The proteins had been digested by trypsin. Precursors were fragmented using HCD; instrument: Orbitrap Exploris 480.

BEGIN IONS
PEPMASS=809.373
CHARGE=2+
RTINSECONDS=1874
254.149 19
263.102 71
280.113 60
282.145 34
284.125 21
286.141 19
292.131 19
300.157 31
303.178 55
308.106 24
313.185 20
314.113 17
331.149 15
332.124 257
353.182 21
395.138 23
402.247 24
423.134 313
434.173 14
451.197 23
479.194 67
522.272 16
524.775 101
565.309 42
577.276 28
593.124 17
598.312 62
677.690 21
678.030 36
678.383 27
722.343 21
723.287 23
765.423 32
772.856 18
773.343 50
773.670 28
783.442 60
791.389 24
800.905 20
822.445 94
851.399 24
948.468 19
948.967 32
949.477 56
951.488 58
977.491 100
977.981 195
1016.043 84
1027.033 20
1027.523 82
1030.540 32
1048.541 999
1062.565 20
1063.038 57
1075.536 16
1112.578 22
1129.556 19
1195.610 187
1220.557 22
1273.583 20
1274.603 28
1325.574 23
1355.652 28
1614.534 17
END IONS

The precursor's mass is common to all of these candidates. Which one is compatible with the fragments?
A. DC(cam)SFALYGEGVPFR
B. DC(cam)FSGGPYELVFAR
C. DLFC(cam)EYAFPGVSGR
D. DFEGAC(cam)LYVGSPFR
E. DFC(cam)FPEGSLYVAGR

E. Number of matched b and y ions: 0 for A, 3 for B, 0 for C, 2 for D and 13 for E.

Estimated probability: 99%
Peaks accounted for: 303.18 (y3+) | 402.25 (y4+) | 565.31 (y5+) | 765.42 (y7+) | 822.45 (y8+) | 951.49 (y9+) | 1048.54 (y10+) | 524.78 (y10++) | 1195.61 (y11+) | 598.31 (y11++) | 1355.65 (y12+) | 263.10 (b2+) | 423.13 (b3+) | 1030.54 (y10-H2O+) | 395.14 (a3+) | 280.11 (internal FC(cam)-CO) | 284.13 (internal PEG) | 308.11 (internal FC(cam))